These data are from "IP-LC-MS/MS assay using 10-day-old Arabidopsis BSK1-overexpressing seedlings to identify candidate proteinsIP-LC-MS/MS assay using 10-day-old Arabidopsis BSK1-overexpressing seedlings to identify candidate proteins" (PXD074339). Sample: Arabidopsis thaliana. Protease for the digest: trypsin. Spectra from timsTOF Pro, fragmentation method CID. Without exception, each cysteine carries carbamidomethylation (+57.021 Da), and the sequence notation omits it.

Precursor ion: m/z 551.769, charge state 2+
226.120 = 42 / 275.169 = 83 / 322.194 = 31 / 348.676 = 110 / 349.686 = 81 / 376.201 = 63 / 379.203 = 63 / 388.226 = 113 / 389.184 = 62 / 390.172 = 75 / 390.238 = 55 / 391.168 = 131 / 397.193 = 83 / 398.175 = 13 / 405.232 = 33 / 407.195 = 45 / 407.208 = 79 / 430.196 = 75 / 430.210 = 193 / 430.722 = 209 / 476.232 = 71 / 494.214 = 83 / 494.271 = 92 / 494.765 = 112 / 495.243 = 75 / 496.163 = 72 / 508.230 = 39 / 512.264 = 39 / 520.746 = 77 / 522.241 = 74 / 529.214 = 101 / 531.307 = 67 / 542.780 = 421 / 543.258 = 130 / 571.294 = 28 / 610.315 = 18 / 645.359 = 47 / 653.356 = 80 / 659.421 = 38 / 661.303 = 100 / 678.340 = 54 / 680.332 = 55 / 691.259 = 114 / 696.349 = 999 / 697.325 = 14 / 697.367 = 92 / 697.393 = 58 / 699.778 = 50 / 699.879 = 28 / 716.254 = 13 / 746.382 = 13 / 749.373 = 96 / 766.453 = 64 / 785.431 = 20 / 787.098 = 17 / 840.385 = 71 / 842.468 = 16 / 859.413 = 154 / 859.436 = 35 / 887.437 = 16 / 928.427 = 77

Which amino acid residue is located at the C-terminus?
R (arginine).

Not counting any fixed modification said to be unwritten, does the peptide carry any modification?
No, there is none to report.

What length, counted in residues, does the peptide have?
It has 9 residues.

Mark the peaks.
y4 at 512.264; y6 +PS at 696.349; y6++ at 348.676; y7 +Y at 859.413; y7++ at 430.210; b3 +DKY at 407.195; b8 at 928.427; y6-H2O at 678.340; b2-H2O at 226.120; b3-H2O at 389.184; b3-NH3 at 390.172; a3 at 379.203; p-NH3++ at 543.258

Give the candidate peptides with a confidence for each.
* DKYPSHAER (90%)

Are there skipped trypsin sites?
After K2; 1 in total.

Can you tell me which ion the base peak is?
Identity of m/z 696.349: y6 - the last 6 residues (PSHAER), charge 1+.

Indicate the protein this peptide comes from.
Uncharacterized protein (At3g46630, A0A384KCV6), residues 188 to 196.

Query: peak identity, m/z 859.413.
You are looking at y7 at m/z 859.413, which corresponds to the last 7 residues (YPSHAER), charge 1+.